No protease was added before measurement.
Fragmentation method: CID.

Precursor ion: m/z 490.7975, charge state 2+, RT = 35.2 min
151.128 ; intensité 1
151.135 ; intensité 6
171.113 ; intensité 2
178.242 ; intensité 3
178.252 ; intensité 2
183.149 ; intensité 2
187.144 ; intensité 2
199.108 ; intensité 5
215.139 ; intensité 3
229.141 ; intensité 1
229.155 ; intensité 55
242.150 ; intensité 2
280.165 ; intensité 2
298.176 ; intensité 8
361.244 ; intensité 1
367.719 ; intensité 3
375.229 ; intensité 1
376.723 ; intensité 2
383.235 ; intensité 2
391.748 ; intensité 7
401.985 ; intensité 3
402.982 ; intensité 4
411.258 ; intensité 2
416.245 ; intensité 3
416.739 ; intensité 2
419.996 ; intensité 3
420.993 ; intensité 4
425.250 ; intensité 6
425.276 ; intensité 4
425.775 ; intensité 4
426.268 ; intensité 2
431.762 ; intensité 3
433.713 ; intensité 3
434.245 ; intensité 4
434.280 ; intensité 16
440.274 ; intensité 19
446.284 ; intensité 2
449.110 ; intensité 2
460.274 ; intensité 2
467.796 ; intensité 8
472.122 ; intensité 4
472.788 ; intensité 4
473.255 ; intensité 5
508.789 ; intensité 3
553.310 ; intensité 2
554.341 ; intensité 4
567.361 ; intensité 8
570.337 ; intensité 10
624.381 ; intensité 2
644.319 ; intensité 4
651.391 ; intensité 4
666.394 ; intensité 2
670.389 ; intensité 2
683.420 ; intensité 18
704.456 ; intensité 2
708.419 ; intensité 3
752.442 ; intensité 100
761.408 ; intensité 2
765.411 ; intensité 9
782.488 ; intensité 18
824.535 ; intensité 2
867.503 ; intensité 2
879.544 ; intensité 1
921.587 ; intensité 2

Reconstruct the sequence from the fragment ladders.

Precursor record: m/z 490.7975 | charge 2+ | neutral mass 979.580 Da.

y series, reading in from the C-terminus, initial value water plus a proton (19.018):
y2 229.155: +210.137 = a gap that fits L/I + P (order open)
y ion 570.337: +341.182 = a gap, left open
y ion 683.420: +113.083 = L/I
y ion 782.488: +99.068 = V
y ion 879.544: +97.056 = P
Final y -> MH+: 101.04 = T

Beginning at a proton (1.007), read the b ions from the N-terminus:
b2 199.108: +198.101 = a gap that fits P + T (order open)
b3 298.176: +99.068 = V
b4 411.258: +113.082 = L/I
b5 567.361: +156.103 = R
b6 624.381: +57.020 = G
b7 752.442: +128.061 = Q
MH+ less water exceeds the last b ion by 210.14, corresponding to a gap that fits L/I + P (order open)

Result: TPVLRGQ{210.137}, incomplete where a mass is shown. Any L could be I.

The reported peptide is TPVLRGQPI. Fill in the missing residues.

The gap of 210.137 is PI, calculated 210.137.
Peptide mass: 979.581 Da (calculated).

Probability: 99%
Explained peaks: 171.113 is a2, 199.108 is b2, 229.155 is y2, 280.165 is b3-H2O, 298.176 is b3, 367.719 is b7-H2O²⁺, 376.723 is b7²⁺, 383.235 is y7-NH3²⁺, 391.748 is y7²⁺, 411.258 is b4, 416.245 is b8-H2O²⁺, 416.739 is b8-NH3²⁺, 425.250 is b8²⁺, 431.762 is y8-NH3²⁺, 440.274 is y8²⁺, 553.310 is y5-NH3, 567.361 is b5, 570.337 is y5, 624.381 is b6, 651.391 is int. PVLRGQ, 666.394 is y6-NH3, 683.420 is y6, 752.442 is b7, 782.488 is y7, 879.544 is y8